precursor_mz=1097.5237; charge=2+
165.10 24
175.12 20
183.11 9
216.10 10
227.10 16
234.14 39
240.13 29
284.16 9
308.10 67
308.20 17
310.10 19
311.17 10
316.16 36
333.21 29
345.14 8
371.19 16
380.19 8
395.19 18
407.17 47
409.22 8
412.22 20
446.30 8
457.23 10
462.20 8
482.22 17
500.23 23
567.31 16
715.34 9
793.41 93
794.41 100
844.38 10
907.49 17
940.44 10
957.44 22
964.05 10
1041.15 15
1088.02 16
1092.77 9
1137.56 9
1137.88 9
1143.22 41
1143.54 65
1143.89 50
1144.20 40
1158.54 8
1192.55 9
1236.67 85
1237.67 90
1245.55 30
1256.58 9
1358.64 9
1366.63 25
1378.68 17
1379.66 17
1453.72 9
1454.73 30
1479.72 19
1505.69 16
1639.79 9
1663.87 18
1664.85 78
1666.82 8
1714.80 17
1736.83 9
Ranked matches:
* LSM[+15.9949]NLNFLSTFDEYAGEVK: 90%
Formula: C98H148N22O33S | Error: +1.3 ppm | Bond coverage: 6 of 18
Annotated peaks:
1158.54  y10
1245.55  y11
1358.64  y12
1505.69  y13
462.20  b4
1137.56  b10
1714.80  y15-H2O
183.11  b2-H2O
284.16  b3-CH4SO

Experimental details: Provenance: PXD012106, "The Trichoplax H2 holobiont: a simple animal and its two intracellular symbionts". Sample from Trichoplax sp. H2. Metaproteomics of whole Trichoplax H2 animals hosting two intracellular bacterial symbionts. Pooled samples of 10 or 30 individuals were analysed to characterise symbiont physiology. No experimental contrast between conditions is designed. Recorded for this sample: material: whole animals. The protein sample was treated with trypsin for digestion. Note that the data were acquired on Q Exactive with HCD fragmentation.